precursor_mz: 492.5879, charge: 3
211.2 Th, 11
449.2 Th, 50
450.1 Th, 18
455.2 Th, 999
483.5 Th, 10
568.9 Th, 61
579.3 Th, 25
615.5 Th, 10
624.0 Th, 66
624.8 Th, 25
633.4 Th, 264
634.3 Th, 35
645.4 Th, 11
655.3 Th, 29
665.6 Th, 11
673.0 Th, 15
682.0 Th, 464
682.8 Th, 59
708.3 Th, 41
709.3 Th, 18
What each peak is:
mz,ion
455.2,y11 3+
682.0,y11 2+
633.4,y10 2+
568.9,y9 2+
708.3,y5
655.3,b6
579.3,y4
709.3,y5 isotope
211.2,b2
Peptide call: LPESNNIEEFRK - 99%
Modifications: none | Theoretical neutral mass: 1474.7416 Da | Mass error: +0.2 ppm | Bond coverage: 6 of 11 | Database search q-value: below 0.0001 | Observed mass: 1474.742 Da

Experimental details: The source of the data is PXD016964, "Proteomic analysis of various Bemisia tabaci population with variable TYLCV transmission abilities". Sample organism: Bemisia tabaci. Conditions of this sample: material: whole adult insects; medium: cotton seedlings. Peptides were produced with trypsin as the protease. The peptides were measured on LTQ Orbitrap Velos. Fragment masses are of low resolution, good to about 0.5 m/z.